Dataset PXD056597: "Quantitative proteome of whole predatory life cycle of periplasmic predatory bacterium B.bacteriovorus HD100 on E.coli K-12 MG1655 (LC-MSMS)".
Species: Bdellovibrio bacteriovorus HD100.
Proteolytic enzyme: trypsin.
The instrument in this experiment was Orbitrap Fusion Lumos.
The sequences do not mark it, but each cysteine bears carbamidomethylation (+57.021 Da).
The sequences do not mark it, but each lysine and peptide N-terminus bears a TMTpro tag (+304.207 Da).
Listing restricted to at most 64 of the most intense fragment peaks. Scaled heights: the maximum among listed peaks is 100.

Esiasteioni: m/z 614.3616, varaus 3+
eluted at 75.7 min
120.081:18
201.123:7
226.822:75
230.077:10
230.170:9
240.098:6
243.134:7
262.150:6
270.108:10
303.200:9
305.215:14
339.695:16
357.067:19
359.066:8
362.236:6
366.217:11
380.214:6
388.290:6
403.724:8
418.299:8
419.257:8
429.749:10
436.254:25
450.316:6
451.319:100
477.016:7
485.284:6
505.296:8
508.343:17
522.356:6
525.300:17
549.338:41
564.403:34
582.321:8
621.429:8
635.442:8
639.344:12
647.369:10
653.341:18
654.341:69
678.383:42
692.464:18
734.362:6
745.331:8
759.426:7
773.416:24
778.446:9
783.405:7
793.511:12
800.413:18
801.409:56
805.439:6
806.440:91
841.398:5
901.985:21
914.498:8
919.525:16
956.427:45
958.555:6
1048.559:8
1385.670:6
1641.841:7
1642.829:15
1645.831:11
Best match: MIEQIETGAIK
Probability: 99%
Mods: only the fixed ones | Bond coverage: 10 of 10 | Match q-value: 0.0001 | Protein match: Fumarylacetoacetate hydrolase family protein (Bd0294, Q6MR07) | Organism: Bdellovibrio bacteriovorus | Precursor neutral mass: 1840.063 Da
Labelled peaks:
m/z 305.215: tag ion
m/z 436.254: b1
m/z 451.319: y1
m/z 549.338: b2
m/z 564.403: y2
m/z 635.442: y3
m/z 678.383: b3
m/z 692.464: y4
m/z 778.446: a4
m/z 793.511: y5
m/z 806.440: b4
m/z 919.525: b5
m/z 1048.559: b6